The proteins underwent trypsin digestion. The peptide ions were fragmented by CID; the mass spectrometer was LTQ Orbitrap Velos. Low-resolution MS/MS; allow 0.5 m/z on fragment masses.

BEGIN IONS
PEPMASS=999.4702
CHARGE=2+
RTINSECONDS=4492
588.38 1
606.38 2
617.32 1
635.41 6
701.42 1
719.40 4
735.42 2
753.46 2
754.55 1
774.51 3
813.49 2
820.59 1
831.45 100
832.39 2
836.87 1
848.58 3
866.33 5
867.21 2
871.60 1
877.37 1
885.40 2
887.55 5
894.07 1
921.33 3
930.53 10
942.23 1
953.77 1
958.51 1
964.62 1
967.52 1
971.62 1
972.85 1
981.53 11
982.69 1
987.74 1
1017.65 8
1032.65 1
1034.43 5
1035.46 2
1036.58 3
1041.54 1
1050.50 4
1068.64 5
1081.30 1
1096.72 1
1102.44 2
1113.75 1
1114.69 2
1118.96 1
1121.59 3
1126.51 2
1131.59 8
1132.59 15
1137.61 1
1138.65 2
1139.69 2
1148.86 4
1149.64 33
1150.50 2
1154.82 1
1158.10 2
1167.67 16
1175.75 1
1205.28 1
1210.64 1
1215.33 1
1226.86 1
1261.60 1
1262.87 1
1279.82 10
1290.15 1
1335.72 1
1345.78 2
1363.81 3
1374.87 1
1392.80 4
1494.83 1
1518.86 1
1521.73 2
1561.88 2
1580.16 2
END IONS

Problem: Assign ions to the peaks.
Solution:
y5 635.41
b6 719.40
y7 831.45
y7 M+1 832.39
b7-H2O 848.58
y8 930.53
b8 981.53
b8 M+1 982.69
y9 1017.65
b9-H2O 1050.50
b9 1068.64
y10 1132.59
a10 1139.69
b10-H2O 1149.64
b10-H2O M+1 1150.50
b10 1167.67
y11 1279.82
b12-H2O 1345.78
b12 1363.81
y12 1392.80

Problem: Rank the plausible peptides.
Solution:
#1 DITFELFDSVPVSEDER | high, 99%

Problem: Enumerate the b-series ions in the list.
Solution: b6, b8, b9, b10 and b12.